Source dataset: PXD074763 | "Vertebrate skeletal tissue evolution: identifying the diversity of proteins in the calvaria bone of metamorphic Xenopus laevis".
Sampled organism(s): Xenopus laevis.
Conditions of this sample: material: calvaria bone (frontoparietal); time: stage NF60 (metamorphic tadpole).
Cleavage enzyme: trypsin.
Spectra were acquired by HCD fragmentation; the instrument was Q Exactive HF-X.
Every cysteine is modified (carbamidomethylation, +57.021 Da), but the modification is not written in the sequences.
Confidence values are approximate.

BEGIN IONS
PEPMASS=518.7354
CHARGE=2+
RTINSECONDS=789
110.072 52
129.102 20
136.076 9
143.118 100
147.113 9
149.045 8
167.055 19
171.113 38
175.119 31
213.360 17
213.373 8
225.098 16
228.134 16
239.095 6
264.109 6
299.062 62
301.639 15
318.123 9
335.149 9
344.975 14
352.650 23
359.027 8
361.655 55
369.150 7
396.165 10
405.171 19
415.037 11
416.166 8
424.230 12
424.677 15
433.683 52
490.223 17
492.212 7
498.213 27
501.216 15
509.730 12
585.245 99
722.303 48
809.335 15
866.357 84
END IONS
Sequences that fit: {"GLGSHSYCR": "99%"}
Calculated mass: 1035.4556 Da | Precursor error: +0.6 ppm | Bond coverage: 8 of 8 | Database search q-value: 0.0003 | Source protein: Hepatocyte growth factor activator (hgfac.L, A0A974DXW0) | Protein's organism: Xenopus laevis | Precursor neutral mass: 1035.456 Da | Stretches of unproven order: none
Annotation:
imm H	110.072
imm Y	136.076
a2	143.118
b2	171.113
y1	175.119
int. SH	225.098
b3	228.134
y2-NH3	318.123
y2	335.149
y5-H2O²⁺	352.650
y5²⁺	361.655
int. GSHS	369.150
y6-H2O²⁺	396.165
y6²⁺	405.171
y7-H2O²⁺	424.677
y7²⁺	433.683
y8²⁺	490.223
y3	498.213
precursor-H2O²⁺	509.730
y4	585.245
y5	722.303
y6	809.335
y7	866.357